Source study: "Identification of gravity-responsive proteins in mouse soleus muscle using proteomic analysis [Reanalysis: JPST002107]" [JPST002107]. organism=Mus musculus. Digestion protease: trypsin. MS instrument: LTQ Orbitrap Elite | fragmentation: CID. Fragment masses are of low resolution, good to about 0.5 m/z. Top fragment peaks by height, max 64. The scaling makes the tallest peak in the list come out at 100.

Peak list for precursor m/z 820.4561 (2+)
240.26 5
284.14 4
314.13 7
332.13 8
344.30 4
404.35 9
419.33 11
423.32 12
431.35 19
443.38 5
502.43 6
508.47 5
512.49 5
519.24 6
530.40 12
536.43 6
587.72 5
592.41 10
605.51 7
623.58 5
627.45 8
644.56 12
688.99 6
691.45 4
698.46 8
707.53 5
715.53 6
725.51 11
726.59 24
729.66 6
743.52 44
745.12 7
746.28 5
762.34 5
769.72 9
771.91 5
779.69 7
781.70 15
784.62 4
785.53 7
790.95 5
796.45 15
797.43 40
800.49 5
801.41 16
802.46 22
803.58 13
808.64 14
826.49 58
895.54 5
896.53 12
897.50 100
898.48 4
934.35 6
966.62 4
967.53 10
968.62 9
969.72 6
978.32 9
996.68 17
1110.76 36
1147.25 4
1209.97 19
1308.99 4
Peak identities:
| m/z | ion |
|---|---|
| 404.35 | y3 |
| 519.24 | y4 |
| 826.49 | y7 |
| 897.50 | y8 |
| 996.68 | y9 |
| 1110.76 | y10 |
| 1209.97 | y11 |
| 605.51 | y11^2+ |
| 1308.99 | y12 |
| 332.13 | b3 |
| 431.35 | b4 |
| 530.40 | b5 |
| 644.56 | b6 |
| 743.52 | b7 |
| 808.64 | y7-H2O |
| 512.49 | b5-H2O |
| 627.45 | b6-NH3 |
| 725.51 | b7-H2O |
| 796.45 | b8-H2O |
| 797.43 | b8-NH3 |
| 715.53 | a7 |
| 898.48 | y8 isotope |
Likeliest peptide: SPFVVNVAPPLDLSK(cam)
Certainty: doubtful
Other possibilities: SPFVVNVAPPLD(cam)LSK (doubtful)
Too few site-determining ions to place the modification firmly.
Measured neutral mass: 1638.898 Da